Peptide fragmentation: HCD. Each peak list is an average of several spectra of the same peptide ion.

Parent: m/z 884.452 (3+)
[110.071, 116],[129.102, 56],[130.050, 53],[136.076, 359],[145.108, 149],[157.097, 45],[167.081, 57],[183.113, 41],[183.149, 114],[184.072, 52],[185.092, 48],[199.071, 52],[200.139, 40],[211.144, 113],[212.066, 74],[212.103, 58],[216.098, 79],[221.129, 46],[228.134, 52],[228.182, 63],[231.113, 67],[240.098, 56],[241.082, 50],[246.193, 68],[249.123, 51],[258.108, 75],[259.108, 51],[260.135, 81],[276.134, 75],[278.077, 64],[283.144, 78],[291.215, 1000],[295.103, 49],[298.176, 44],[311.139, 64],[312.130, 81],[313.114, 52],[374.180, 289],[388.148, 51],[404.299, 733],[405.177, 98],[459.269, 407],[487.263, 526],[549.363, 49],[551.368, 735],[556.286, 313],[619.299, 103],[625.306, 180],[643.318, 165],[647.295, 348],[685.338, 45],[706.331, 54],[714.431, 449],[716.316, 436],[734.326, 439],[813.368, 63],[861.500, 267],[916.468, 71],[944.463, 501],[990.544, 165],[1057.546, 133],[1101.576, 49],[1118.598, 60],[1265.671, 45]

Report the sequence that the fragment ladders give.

Precursor: m/z 884.452; charge: 3+; neutral mass: 2650.334 Da.

y fragments, read from the C-terminus, starting with one water and one proton (19.018):
y1 291.215: +272.197 = K(+144.10)
y2 404.299: +113.084 = L/I
y3 551.368: +147.069 = F
y4 714.431: +163.063 = Y
y5 861.500: +147.069 = F
y6 990.544: +129.044 = E
y7 1118.598: +128.054 = Q
y8 1265.671: +147.073 = F
What remains between the final y ion and the whole peptide (MH+)? 1385.67 = a gap, left open

b ladder, read from the N-terminal end, beginning with a proton (1.007):
b1 260.135: +259.128 = D with the terminal +144.10
b2 374.180: +114.045 = N
b3 487.263: +113.083 = L/I
b? 647.295: +160.032 = possibly C + G (order not shown)
b? 734.326: +87.031 = S
b? 944.463: +210.137 = possibly L/I + P (order not shown)
b? 1057.546: +113.083 = L/I

Across the two ladders, b 1057.546 to the complement of y 1265.671: 329.13 = a gap, left open

These steps get as far as (itraq4)-DNL[160.032]S[210.137]L[329.13]FQEFYFLK(itraq4), leaving the gaps open. L is written for L/I.

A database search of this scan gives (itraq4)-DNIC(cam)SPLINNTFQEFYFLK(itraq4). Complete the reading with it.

160.032 = C(cam) (calculated 160.031)
210.137 = PL (calculated 210.137)
329.13 = NNT (calculated 329.134)
Its calculated mass is 2650.334 Da, and the precursor gives 2650.334.

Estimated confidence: very strong
Marked peaks:
136.076 → imm. Y
145.108 → intact tag
157.097 → internal-SP-CO
167.081 → internal-SP-H2O
183.149 → internal-PL-CO
185.092 → internal-SP
200.139 → internal-NI-CO
211.144 → internal-PL
216.098 → internal-NT
221.129 → internal-TF-CO
228.134 → internal-NI
231.113 → internal-TF-H2O
240.098 → internal-QE-H2O
249.123 → internal-TF
258.108 → internal-QE
260.135 → b1+
276.134 → internal-FQ
283.144 → internal-FY-CO
291.215 → y1+
298.176 → internal-SPL
311.139 → internal-FY
374.180 → b2+
404.299 → y2+
405.177 → internal-FQE
459.269 → a3+
487.263 → b3+
551.368 → y3+
619.299 → a4+
647.295 → b4+
706.331 → a5+
714.431 → y4+
716.316 → b5-H2O+
734.326 → b5+
813.368 → b6-H2O+
861.500 → y5+
916.468 → a7+
944.463 → b7+
990.544 → y6+
1057.546 → b8+
1101.576 → y7-NH3+
1118.598 → y7+
1265.671 → y8+